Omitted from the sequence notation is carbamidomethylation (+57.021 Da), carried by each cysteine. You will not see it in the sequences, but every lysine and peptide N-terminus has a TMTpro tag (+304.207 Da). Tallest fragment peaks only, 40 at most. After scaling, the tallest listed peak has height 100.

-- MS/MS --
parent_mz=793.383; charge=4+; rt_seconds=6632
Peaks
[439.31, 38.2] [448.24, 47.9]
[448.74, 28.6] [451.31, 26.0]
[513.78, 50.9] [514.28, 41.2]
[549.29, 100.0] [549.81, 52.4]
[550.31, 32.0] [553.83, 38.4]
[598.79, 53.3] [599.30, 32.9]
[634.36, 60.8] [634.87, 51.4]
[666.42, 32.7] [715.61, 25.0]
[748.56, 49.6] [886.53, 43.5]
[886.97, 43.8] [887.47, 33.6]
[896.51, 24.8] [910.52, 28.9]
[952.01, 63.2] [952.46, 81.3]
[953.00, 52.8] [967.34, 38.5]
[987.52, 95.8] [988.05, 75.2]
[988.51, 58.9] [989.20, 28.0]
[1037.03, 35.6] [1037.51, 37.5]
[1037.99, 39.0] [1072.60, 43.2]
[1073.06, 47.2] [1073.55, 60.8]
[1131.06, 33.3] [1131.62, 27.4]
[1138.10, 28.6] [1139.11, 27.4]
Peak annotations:
  666.42 y6
  715.61 y19^3
  886.53 y15^2
  910.52 y8
  987.52 y17^2
  1037.03 y18^2
  1072.60 y19^2
  1138.10 y20^2
Possible peptides:
1. MPNTFMAVAMDLCDRDSPFGSIHPR picked at isotope +1	35%
2. MPN[+0.9840]TFMAVAMDLCDRDSPFGSIHPR	5%
3. something else	60%
Observed mass: 3169.503 Da (M+1 peak)

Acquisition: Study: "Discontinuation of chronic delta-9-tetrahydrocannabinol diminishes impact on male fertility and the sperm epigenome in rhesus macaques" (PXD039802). The sample material stems from Macaca mulatta. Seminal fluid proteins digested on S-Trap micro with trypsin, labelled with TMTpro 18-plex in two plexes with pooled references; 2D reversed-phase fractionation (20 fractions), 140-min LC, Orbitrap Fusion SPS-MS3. The sample: run type: fraction series; material: seminal fluid; mixed conditions: pre-THC, moderate THC, heavy THC and post-discontinuation samples plus pooled reference. Digest: trypsin. Mass spectrometer: Orbitrap Fusion. Expect fragment mass errors of up to 0.5 m/z.